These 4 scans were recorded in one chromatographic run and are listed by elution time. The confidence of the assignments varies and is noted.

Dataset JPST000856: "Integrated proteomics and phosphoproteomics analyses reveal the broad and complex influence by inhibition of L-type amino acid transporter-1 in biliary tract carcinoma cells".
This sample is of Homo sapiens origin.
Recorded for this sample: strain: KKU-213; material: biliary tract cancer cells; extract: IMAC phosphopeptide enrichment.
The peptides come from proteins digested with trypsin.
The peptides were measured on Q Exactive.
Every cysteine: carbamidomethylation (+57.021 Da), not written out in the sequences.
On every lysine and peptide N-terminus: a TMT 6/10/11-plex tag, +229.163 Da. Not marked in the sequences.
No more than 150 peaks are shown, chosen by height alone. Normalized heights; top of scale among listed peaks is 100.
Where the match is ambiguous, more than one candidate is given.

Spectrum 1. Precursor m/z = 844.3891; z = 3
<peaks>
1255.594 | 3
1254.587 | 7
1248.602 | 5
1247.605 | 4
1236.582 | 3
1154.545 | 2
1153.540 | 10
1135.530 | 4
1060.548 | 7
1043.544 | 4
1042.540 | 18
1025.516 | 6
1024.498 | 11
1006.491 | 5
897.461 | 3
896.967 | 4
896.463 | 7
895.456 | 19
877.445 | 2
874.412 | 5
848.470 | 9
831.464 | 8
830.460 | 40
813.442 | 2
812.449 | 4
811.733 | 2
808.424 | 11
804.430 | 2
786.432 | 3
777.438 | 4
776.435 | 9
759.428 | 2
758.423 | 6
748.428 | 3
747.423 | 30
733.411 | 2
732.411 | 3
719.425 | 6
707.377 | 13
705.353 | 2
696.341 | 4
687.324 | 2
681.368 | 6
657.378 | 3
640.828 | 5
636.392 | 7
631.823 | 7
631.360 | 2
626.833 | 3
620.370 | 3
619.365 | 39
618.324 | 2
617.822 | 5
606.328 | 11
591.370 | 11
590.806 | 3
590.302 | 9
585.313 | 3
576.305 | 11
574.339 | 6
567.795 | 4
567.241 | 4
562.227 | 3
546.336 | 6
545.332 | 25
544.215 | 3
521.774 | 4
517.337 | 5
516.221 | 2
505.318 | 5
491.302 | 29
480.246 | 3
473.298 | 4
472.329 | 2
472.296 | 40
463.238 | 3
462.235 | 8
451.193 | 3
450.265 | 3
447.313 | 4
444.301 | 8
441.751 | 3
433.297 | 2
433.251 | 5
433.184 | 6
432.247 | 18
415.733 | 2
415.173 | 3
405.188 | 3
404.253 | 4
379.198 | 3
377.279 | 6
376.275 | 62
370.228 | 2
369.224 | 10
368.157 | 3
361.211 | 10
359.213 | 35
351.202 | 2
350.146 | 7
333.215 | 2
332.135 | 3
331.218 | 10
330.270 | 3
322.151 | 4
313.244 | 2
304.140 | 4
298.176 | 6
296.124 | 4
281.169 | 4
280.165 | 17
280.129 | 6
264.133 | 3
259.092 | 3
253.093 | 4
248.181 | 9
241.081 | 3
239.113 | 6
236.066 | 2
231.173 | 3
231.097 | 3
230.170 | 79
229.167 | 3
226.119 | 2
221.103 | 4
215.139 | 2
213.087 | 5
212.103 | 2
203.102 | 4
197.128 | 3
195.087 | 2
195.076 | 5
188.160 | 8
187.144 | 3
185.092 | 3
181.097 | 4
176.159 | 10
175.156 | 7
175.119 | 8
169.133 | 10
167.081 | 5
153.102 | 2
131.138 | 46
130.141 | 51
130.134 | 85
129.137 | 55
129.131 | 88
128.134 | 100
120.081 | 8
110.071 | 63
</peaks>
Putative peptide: ELFQT(ph)PDHTEESTTDDK
How sure: 95%
Other candidates: -
Calculated monoisotopic mass: 2530.1518 Da; Bond coverage: 13 of 16; Protein match: Proliferation marker protein Ki-67 (MKI67, P46013); Organism: Homo sapiens; Measured neutral mass: 2530.145 Da
Marked peaks:
m/z 128.13: tag reporter
m/z 129.13: tag reporter
m/z 130.13: tag reporter
m/z 230.17: whole tag
m/z 110.07: imm(H)
m/z 376.28: y_1
m/z 129.14: tag reporter
m/z 130.14: tag reporter
m/z 131.14: tag reporter
m/z 830.46: b_5-H3PO4
m/z 472.30: b_2
m/z 619.37: b_3
m/z 359.21: b_1
m/z 747.42: b_4
m/z 491.30: y_2
m/z 895.46: y_6
m/z 1042.54: b_7-H3PO4
m/z 707.38: y_4
m/z 606.33: y_3
m/z 808.42: y_5
m/z 591.37: a_3
m/z 1024.50: y_7
m/z 1153.54: y_8
m/z 331.22: a_1
m/z 590.30: b_8-H3PO4^2+
m/z 444.30: a_2
m/z 120.08: imm(F)
m/z 831.46: b_5-H3PO4 isotope
m/z 350.15: PDH internal
m/z 1254.59: y_9
m/z 896.46: y_6 isotope
m/z 239.11: HT internal
m/z 377.28: y_1 isotope
m/z 719.43: a_4
m/z 213.09: PD internal
m/z 1006.49: y_7-H2O
m/z 640.83: b_9-H3PO4^2+
m/z 1043.54: b_7-H3PO4 isotope
m/z 203.10: TT internal
m/z 253.09: DH internal
m/z 1135.53: y_8-H2O
m/z 473.30: b_2 isotope
m/z 221.10: HT-H2O internal
m/z 231.17: whole tag isotope
m/z 748.43: b_4 isotope
m/z 897.46: y_6 2nd isotope
m/z 241.08: EE-H2O internal
m/z 620.37: b_3 isotope
m/z 1255.59: y_9 isotope
m/z 451.19: PDHT internal
m/z 231.10: TE internal
m/z 368.16: HTE internal
m/z 185.09: PD-CO internal
m/z 259.09: EE internal
m/z 1236.58: y_9-H2O
m/z 590.81: b_8-H3PO4^2+ isotope
m/z 1154.55: y_8 isotope
m/z 705.35: b_10-H3PO4^2+
m/z 877.45: y_6-H2O
m/z 687.32: y_10-H2O^2+
m/z 811.73: p-H3PO4^3+

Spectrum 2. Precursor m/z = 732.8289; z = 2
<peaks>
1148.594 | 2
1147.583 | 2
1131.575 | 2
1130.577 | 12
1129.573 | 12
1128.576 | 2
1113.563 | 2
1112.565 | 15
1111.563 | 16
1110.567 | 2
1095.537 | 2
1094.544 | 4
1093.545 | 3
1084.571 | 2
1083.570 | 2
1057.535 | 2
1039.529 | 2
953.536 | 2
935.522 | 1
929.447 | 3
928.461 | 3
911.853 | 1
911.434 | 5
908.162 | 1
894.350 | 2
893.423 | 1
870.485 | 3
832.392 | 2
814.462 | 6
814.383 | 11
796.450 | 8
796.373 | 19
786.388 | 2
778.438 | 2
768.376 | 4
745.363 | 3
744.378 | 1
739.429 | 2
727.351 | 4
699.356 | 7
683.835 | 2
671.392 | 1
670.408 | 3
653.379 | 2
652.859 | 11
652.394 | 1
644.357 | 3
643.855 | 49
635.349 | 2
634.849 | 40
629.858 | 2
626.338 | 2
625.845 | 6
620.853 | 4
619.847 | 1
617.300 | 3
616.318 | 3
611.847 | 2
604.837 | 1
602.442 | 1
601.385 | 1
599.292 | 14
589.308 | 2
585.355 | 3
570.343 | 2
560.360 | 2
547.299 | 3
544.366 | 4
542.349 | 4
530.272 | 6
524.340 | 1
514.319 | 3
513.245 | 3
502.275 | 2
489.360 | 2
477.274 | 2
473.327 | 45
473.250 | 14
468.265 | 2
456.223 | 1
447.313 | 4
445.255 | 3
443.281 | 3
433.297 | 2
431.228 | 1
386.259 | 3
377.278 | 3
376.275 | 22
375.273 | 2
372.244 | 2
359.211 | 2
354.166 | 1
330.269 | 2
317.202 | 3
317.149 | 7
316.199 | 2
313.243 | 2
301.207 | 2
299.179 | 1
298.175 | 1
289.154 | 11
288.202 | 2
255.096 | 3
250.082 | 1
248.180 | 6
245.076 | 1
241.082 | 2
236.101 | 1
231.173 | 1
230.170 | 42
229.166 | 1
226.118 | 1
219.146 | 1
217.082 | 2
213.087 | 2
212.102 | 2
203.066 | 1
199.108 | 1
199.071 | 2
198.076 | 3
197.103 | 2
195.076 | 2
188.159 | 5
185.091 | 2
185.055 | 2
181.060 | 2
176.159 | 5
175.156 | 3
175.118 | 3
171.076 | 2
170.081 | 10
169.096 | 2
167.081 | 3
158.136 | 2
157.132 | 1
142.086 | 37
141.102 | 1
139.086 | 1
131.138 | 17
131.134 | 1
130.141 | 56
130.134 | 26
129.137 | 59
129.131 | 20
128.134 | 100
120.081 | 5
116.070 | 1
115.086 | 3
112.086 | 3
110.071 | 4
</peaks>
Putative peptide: AAAAAGT(ph)ATS(ph)QR
How sure: 65%
Other candidates: AAAAAGT(ph)AT(ph)SQR, 15%; AAAAAGTAT(ph)S(ph)QR, 5%
Protein match: Protein SGT1 homolog (SUGT1, Q9Y2Z0); Organism: Homo sapiens; Measured neutral mass: 1463.643 Da
Marked peaks for the first candidate:
m/z 128.13: tag reporter
m/z 129.14: tag reporter
m/z 130.14: tag reporter
m/z 230.17: whole tag
m/z 130.13: tag reporter
m/z 129.13: tag reporter
m/z 131.14: tag reporter
m/z 473.25: y_4-H3PO4
m/z 796.45: b_8-H3PO4
m/z 443.28: b_3
m/z 175.12: y_1
m/z 585.36: b_5
m/z 514.32: b_4
m/z 112.09: imm(R-NH3)
m/z 301.21: b_1
m/z 683.84: p-H3PO4^2+
m/z 372.24: b_2
m/z 231.17: whole tag isotope
m/z 131.13: tag reporter

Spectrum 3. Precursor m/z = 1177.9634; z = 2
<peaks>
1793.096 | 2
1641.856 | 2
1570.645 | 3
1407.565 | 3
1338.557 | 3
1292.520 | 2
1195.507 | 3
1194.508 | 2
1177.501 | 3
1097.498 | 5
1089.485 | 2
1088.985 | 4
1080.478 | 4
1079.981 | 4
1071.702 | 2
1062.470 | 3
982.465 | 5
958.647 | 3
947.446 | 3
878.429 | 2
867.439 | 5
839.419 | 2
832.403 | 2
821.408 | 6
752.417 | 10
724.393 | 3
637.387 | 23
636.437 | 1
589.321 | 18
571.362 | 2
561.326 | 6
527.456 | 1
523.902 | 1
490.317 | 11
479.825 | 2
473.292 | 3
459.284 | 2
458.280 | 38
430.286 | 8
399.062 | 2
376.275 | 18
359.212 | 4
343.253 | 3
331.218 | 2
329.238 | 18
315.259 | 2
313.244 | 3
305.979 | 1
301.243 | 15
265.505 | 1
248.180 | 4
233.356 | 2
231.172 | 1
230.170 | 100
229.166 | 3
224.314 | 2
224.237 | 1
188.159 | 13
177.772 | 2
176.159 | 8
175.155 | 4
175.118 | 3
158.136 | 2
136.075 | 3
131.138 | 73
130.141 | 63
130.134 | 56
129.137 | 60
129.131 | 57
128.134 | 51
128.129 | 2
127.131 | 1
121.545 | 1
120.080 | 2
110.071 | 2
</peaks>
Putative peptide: VEMYS(ph)GS(ph)DDDDDFNK
How sure: 99%
Other candidates: -
Calculated monoisotopic mass: 2353.9105 Da; Bond coverage: 10 of 14; Protein match: Eukaryotic translation initiation factor 5B (EIF5B, O60841); Organism: Homo sapiens; Measured neutral mass: 2353.912 Da
Marked peaks:
m/z 230.17: whole tag
m/z 131.14: tag reporter
m/z 130.14: tag reporter
m/z 129.14: tag reporter
m/z 129.13: tag reporter
m/z 130.13: tag reporter
m/z 128.13: tag reporter
m/z 458.28: b_2
m/z 637.39: y_3
m/z 329.24: b_1
m/z 589.32: b_3
m/z 376.28: y_1
m/z 301.24: a_1
m/z 490.32: y_2
m/z 752.42: y_4
m/z 430.29: a_2
m/z 561.33: a_3
m/z 821.41: b_5-H3PO4
m/z 867.44: y_5
m/z 1097.50: y_7
m/z 982.47: y_6
m/z 136.08: imm(Y)
m/z 1338.56: y_10-H3PO4
m/z 473.29: y_2-NH3
m/z 128.13: tag reporter
m/z 459.28: b_2 isotope
m/z 878.43: b_6-H3PO4
m/z 1194.51: y_8-H2O
m/z 120.08: imm(F)
m/z 127.13: tag reporter
m/z 231.17: whole tag isotope

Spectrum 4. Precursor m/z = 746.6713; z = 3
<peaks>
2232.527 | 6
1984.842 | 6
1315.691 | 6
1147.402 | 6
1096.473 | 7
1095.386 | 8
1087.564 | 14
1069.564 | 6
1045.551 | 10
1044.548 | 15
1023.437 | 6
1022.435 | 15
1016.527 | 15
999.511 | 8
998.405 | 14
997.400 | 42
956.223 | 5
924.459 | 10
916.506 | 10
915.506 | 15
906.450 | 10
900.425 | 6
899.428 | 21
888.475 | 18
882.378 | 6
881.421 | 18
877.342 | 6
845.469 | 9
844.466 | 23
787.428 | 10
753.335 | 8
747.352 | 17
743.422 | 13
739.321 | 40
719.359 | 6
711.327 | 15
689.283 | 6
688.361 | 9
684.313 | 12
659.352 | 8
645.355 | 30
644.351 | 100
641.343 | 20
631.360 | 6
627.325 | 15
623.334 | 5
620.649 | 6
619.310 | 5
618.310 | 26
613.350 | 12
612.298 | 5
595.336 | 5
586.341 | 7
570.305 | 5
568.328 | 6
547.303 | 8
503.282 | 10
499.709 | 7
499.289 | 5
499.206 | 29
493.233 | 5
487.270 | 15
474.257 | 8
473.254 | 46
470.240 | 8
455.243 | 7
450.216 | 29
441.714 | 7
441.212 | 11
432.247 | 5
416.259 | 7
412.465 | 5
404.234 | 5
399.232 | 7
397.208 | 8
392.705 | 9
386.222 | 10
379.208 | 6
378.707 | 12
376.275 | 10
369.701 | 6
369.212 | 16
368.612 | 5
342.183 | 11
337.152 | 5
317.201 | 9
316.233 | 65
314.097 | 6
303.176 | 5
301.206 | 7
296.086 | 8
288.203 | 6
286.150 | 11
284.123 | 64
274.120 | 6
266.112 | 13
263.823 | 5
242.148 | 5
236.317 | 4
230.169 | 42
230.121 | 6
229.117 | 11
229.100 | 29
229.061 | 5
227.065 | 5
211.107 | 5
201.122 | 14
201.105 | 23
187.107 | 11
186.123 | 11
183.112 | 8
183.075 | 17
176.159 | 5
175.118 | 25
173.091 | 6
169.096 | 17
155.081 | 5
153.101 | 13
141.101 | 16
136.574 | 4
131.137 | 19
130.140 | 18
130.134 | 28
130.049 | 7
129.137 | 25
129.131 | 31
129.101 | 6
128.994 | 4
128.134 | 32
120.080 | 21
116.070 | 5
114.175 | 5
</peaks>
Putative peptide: SST(ph)VS(ph)EDVEATVPMLQR
How sure: 90%
Other candidates: SS(ph)TVS(ph)EDVEATVPMLQR, 10%
Calculated monoisotopic mass: 2236.9891 Da; Bond coverage: 13 of 16; Protein match: Volume-regulated anion channel subunit LRRC8A (LRRC8A, Q8IWT6); Organism: Homo sapiens; Measured neutral mass: 2236.992 Da
Marked peaks for the first candidate:
m/z 644.35: y_5
m/z 230.17: whole tag
m/z 997.40: b_7-H3PO4
m/z 128.13: tag reporter
m/z 129.13: tag reporter
m/z 645.36: y_5 isotope
m/z 130.13: tag reporter
m/z 175.12: y_1
m/z 129.14: tag reporter
m/z 844.47: y_7
m/z 131.14: tag reporter
m/z 130.14: tag reporter
m/z 369.21: ATVP internal
m/z 1044.55: y_9
m/z 487.27: b_3-H3PO4
m/z 627.33: y_5-NH3
m/z 915.51: y_8
m/z 998.41: b_7-H3PO4 isotope
m/z 743.42: y_6
m/z 684.31: b_4
m/z 342.18: PML internal
m/z 286.15: y_2-NH3
m/z 386.22: b_2-H2O
m/z 1045.55: y_9 isotope
m/z 916.51: y_8 isotope
m/z 845.47: y_7 isotope
m/z 317.20: b_1
m/z 753.34: b_5-H3PO4
m/z 1095.39: b_7
m/z 547.30: y_4
m/z 470.24: PMLQ internal
m/z 586.34: b_4-H3PO4
m/z 416.26: y_3
m/z 1096.47: b_8-H3PO4
m/z 399.23: y_3-NH3
m/z 882.38: b_6-H3PO4
m/z 404.23: b_2
m/z 303.18: y_2